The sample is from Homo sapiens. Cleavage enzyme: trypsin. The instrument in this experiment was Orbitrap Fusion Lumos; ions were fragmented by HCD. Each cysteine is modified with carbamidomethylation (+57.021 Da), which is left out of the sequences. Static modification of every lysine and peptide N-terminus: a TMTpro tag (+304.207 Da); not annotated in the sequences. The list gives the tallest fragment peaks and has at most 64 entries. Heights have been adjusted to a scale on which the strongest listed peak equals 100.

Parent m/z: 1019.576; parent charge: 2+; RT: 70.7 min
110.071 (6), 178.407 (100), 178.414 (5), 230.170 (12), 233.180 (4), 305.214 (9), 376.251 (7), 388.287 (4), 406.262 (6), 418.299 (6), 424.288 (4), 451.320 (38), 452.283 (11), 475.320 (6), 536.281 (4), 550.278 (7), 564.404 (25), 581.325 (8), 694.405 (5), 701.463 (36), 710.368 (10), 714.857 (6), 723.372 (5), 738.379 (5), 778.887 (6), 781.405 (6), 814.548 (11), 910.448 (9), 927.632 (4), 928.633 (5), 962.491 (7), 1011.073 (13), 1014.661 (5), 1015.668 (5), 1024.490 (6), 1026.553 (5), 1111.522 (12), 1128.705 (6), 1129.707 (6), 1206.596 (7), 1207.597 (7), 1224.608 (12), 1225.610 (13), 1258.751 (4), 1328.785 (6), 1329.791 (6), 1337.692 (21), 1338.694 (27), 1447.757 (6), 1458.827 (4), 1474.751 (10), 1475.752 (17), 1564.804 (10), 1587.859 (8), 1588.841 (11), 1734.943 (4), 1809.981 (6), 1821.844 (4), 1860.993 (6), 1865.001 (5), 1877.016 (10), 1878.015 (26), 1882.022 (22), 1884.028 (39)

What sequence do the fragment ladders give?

Given a precursor m/z of 1019.576 and a charge of 2+, the neutral mass equals 2037.137 Da.

y ions: C-terminus first, starting mass water plus a proton (19.018):
y1 451.320: +432.302 = K(+304.21)
y2 564.404: +113.084 = L/I
y3 701.463: +137.059 = H
y4 814.548: +113.085 = L/I
y5 927.632: +113.084 = L/I
y6 1014.661: +87.029 = S
y7 1128.705: +114.044 = N
y9 1328.785: +200.080 = a mass that would fit A + E
Last y ion to MH+: 709.36 = residues left unassigned

b series read N-terminus first; origin at a proton (1.007):
b1 452.283: +451.276 = F with the terminal +304.21
b2 581.325: +129.042 = E
b3 710.368: +129.043 = E
b4 781.405: +71.037 = A
b5 910.448: +129.043 = E
b6 1024.490: +114.042 = N
b7 1111.522: +87.032 = S
b8 1224.608: +113.086 = L/I
b9 1337.692: +113.084 = L/I
b10 1474.751: +137.059 = H
Interval from the last b ion to the full peptide (MH+ less H2O): 545.38 = a mass that would fit K(+304.21) + L/I

FEEAENSLLHLK, calculated mass 2037.139 Da, is the peptide that was matched. The ladders do not distinguish L from I.

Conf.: 0.99
Explained peaks:
110.071  imm. H
305.214  whole tag
424.288  a1
451.320  y1
452.283  b1
564.404  y2
581.325  b2
701.463  y3
710.368  b3
781.405  b4
814.548  y4
910.448  b5
927.632  y5
1014.661  y6
1015.668  y6 M+1
1024.490  b6
1111.522  b7
1128.705  y7
1129.707  y7 M+1
1206.596  b8-H2O
1207.597  b8-H2O M+1
1224.608  b8
1225.610  b8 M+1
1328.785  y9
1329.791  y9 M+1
1337.692  b9
1338.694  b9 M+1
1474.751  b10